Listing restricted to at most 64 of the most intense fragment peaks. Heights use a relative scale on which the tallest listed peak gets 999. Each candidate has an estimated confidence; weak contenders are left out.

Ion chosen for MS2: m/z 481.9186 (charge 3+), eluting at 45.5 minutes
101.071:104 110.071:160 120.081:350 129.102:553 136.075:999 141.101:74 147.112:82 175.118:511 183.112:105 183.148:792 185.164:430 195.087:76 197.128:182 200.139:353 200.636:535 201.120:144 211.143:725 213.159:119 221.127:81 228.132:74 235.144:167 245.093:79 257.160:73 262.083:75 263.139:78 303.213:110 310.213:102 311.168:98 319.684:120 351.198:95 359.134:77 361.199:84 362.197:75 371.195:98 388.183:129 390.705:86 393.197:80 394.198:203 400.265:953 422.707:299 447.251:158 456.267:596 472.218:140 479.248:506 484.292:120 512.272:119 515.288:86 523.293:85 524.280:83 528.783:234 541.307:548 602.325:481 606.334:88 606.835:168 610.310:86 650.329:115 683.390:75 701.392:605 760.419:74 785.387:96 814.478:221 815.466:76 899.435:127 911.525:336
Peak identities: 175.118 y1+ +R, 303.213 y2+ +K, 650.329 y5+ +EAM[Oxidation], 394.198 y6++ +H, 422.707 y7++ +G, 479.248 y8++ +L, 528.783 y9++ +V, 610.310 y10++ +Y, 388.183 b3+ +[Gln->pyro-Glu]-QLY, 362.197 y6-CH4SO++, 390.705 y7-CH4SO++, 447.251 y8-CH4SO++, 197.128 a2+, 101.071 Q immonium, 110.071 H immonium, 136.075 Y immonium
Sequence: [Gln->pyro-Glu]-QLYVLGHEAM[Oxidation]KR - firm
Modified residues: cyclisation to pyroglutamate on the N-terminus and oxidation on M10; Formula: C64H102N18O18S; Error: -0.0 ppm; Explained intensity: 27%; Cleavages seen: 8 of 11; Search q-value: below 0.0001; Source protein: Ubiquitin-like modifier-activating enzyme 1 (UBA1, P22314); Precursor neutral mass: 1442.734 Da

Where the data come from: Sample organism: Homo sapiens. The sample: strain: HEK293; material: cell lysate; extract: GFP-Trap affinity pull-down. The proteins underwent trypsin digestion. Spectra were acquired by HCD fragmentation; the instrument was Q Exactive HF-X.